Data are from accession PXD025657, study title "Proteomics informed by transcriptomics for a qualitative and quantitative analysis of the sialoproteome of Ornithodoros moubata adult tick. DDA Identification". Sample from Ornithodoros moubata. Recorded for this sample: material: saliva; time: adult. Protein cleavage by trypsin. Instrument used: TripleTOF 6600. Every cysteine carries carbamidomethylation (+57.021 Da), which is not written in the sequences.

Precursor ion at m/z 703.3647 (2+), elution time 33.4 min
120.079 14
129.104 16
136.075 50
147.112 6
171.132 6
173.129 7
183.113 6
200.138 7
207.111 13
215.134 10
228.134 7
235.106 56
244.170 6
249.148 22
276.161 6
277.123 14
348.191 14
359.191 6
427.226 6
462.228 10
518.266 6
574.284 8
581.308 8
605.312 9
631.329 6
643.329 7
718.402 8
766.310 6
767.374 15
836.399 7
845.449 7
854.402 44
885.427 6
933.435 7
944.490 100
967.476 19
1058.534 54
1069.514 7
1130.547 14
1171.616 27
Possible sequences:
#1 AYINPELSLEEK, probability 99%
PTMs: none; Molecular formula: C63H100N14O22; Precursor error: +0.8 ppm; Matched intensity: 56%; Bond coverage: 6 of 11; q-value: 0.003; Observed mass: 1404.715 Da; Residues the ladder does not order: A1-Y2, P5-E6, S8-E11
Ion assignments:
- y8, 944.490
- b2, 235.106
- y9, 1058.534
- imm(Y), 136.075
- y10, 1171.616
- b3, 348.191
- a2, 207.111
- b4, 462.228
- y5, 605.312
- y6, 718.402
- int IN-CO, 200.138
- int IN, 228.134
- y1, 147.112